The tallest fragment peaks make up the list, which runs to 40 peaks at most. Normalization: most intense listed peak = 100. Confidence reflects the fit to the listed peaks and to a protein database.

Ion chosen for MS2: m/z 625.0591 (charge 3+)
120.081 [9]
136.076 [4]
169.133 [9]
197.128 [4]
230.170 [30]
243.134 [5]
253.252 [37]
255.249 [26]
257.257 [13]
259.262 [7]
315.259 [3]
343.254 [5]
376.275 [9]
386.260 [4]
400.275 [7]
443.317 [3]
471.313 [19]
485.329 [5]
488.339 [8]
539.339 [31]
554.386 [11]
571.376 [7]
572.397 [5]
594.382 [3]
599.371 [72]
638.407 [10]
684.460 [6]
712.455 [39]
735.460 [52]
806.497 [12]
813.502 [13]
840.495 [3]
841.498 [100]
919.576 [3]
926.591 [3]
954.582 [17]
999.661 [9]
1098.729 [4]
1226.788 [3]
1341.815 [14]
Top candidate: [+229.1629]-LGAQLEILAPVK[+229.1629]Y
Assignment confidence: 99%
Runners-up: nothing close
PTMs: a TMT 6/10/11-plex tag on the N-terminus and a TMT 6/10/11-plex tag on K12 | Precursor mass error: +3.4 ppm | Protein match: 60S ribosomal protein L13a-4 (KIW84_021002, A0A9D4Y6M9) | Position in protein: 194-206
Peak annotations:
| m/z | ion |
|---|---|
| 136.076 | Y immonium |
| 169.133 | internal-PV-CO |
| 197.128 | internal-PV |
| 230.170 | cleaved tag |
| 243.134 | internal-LE |
| 315.259 | a1 |
| 343.254 | b1 |
| 400.275 | b2 |
| 443.317 | a3 |
| 471.313 | b3 |
| 539.339 | y2 |
| 554.386 | internal-PVK[+229.1629] |
| 571.376 | a4 |
| 599.371 | b4 |
| 638.407 | y3 |
| 684.460 | a5 |
| 712.455 | b5 |
| 735.460 | y4 |
| 806.497 | y5 |
| 813.502 | a6 |
| 841.498 | b6 |
| 919.576 | y6 |
| 926.591 | a7 |
| 954.582 | b7 |

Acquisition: The analysed material came from Lathyrus oleraceus subsp. oleraceus. Recorded for this sample: material: seed protein isolate. Protein cleavage by trypsin. What were the spectra measured on? Q Exactive.